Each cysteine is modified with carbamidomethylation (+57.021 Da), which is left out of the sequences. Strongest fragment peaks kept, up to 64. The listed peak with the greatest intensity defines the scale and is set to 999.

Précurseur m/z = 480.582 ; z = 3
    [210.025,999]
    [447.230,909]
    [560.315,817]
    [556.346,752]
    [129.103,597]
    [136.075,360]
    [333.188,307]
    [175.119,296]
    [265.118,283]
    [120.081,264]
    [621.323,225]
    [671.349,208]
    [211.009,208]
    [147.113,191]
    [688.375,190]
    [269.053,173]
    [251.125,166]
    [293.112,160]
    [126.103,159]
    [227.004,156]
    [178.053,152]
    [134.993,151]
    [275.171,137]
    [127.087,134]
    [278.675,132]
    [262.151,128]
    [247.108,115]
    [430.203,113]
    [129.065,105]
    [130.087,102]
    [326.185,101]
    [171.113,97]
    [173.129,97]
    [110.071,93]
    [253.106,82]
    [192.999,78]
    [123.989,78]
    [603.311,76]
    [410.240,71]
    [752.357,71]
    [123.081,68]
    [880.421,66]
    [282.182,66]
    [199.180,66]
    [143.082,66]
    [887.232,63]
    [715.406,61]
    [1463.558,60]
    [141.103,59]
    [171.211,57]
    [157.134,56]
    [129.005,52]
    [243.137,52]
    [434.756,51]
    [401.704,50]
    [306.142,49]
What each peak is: 136.075: immonium Y | 175.119: y1 | 262.151: y2 | 333.188: y3 | 430.203: y4-NH3 | 447.230: y4 | 560.315: y5 | 603.311: b5-H2O | 621.323: b5 | 671.349: y6-NH3 | 688.375: y6 | 752.357: b6 | 880.421: b7
Peptide call: KIEYSMQLNASR - 0.99
Mods: none
Calculated monoisotopic mass: 1438.7238 Da
Intensity explained: 36%
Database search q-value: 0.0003
Observed mass: 1438.724 Da

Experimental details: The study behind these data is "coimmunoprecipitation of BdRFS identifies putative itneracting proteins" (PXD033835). Species of origin: Brachypodium distachyon. Sample details: material: leaf; health: healthy; extract: co-immunoprecipitation eluate, in-gel trypsin digest. The protein sample was treated with trypsin for digestion. The peptides were measured on Q Exactive HF. Charge deconvolution was applied to those fragments whose charge was readable.